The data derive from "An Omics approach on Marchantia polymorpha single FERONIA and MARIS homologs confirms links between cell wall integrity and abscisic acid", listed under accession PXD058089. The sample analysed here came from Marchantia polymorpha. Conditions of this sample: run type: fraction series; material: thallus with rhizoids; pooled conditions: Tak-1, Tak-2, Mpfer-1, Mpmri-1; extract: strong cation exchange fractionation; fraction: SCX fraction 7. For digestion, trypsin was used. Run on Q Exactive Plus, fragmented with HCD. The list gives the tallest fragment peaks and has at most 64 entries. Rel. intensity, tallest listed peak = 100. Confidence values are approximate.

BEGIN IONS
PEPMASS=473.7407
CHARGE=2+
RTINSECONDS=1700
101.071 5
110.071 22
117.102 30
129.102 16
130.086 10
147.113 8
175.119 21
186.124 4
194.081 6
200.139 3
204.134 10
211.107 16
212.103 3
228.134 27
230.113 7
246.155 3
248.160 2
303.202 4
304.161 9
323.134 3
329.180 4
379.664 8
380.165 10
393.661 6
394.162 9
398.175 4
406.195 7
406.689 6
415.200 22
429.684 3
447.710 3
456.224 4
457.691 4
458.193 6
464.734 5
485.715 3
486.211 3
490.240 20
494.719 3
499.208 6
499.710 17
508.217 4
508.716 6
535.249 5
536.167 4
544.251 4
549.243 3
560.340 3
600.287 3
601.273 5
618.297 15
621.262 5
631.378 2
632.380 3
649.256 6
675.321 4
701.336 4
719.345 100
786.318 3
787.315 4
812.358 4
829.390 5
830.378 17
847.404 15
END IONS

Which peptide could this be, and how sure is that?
{"VQTQWER": 0.99}

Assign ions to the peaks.
101.071 immonium Q; 175.119 y1; 200.139 a2; 211.107 b2-NH3; 212.103 int. QT-H2O; 228.134 b2; 230.113 int. QT; 304.161 y2; 329.180 b3; 415.200 y6-H2O(2+); 464.734 precursor-H2O(2+); 490.240 y3; 544.251 int. QTQW; 600.287 y4-H2O; 601.273 y4-NH3; 618.297 y4; 701.336 y5-H2O; 719.345 y5; 829.390 y6-H2O; 830.378 y6-NH3; 847.404 y6

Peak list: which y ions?
y1, y2, y3, y4, y5 and y6.

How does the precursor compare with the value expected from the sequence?
The theoretical value, m/z 473.7407, yields a relative error of 0.0 ppm.

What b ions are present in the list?
b2 and b3.